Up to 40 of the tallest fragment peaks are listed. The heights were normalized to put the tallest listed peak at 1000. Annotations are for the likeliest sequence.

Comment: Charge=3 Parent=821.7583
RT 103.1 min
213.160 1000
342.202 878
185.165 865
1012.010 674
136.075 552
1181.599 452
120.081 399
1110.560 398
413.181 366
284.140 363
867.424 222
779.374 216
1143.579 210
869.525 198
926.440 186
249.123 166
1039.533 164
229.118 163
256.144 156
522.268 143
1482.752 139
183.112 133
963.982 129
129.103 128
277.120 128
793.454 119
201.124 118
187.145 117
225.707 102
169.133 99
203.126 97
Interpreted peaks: 522.27 [y4] | 779.37 [y6] | 926.44 [y7] | 1039.53 [y8] | 1110.56 [y9] | 1181.60 [y10] | 1482.75 [y13] | 1012.01 [y18²⁺] | 213.16 [b2] | 342.20 [b3] | 129.10 [y1-H2O] | 185.17 [a2] | 183.11 [internal TV-H2O] | 201.12 [internal TV] | 229.12 [internal VE] | 249.12 [internal FE-CO] | 256.14 [internal PW-CO] | 277.12 [internal FE] | 284.14 [internal PW] | 413.18 [internal PWE] | 120.08 [F immonium]
Ranked matches:
* LVEVPWEGATTVAALFEQSC[Carbamidomethyl]KK: good
Molecular formula: C111H175N27O34S
Error: +0.6 ppm
Share of listed intensity explained: 80%
Bond coverage: 10 of 21
From protein: AMP-dependent synthetase/ligase domain-containing protein (LOC101264646, A0A3Q7HCX0)
Protein positions: 81-102

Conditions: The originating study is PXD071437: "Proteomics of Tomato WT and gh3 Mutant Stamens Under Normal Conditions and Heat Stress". This one is from Solanum lycopersicum. The sample: strain: Micro-Tom; material: stamens from 10 mm floral buds. Proteins were proteolysed with trypsin. What were the spectra measured on? Q Exactive.